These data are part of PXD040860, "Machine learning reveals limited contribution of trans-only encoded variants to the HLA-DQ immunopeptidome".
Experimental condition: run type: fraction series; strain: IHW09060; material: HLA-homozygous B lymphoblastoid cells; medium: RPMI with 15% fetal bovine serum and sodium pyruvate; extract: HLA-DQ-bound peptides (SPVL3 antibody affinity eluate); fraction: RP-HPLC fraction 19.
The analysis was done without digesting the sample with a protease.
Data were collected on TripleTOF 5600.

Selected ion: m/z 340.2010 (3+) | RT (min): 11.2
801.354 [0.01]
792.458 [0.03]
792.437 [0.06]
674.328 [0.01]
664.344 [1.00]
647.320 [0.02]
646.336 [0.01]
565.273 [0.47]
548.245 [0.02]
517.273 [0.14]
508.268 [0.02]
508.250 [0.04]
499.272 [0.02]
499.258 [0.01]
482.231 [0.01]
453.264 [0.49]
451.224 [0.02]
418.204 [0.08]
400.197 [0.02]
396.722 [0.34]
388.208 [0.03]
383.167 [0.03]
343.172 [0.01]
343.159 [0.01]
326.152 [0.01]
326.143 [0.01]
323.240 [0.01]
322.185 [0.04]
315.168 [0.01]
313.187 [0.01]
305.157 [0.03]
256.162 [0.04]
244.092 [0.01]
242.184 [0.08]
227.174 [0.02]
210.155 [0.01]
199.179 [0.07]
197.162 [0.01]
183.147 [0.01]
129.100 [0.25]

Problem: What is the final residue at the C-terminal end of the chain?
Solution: F (phenylalanine).

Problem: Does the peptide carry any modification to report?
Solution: No modifications to list.

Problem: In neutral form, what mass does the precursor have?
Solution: (m/z − 1.00728) × 3 = 1017.581 Da.

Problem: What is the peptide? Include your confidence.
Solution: IIKVGGERF [high, 99%]

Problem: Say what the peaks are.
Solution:
  322.185 y2
  451.224 y3
  508.250 y4
  565.273 y5
  664.344 y6
  792.437 y7
  396.722 y7²⁺
  453.264 y8²⁺
  227.174 b2
  305.157 y2-NH3
  548.245 y5-NH3
  646.336 y6-H2O
  647.320 y6-NH3
  388.208 y7-NH3²⁺
  199.179 a2
  242.184 internal-IK
  244.092 internal-GGE
  343.159 internal-VGGE
  343.172 internal-GER
  400.197 internal-GGER

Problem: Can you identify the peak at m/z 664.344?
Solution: The ion at m/z 664.344 is y6, corresponding to the last 6 residues (VGGERF), charge 1+.

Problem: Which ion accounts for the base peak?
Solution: At m/z 664.344: y6, corresponding to the last 6 residues (VGGERF), charge 1+.

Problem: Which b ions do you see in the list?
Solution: b2.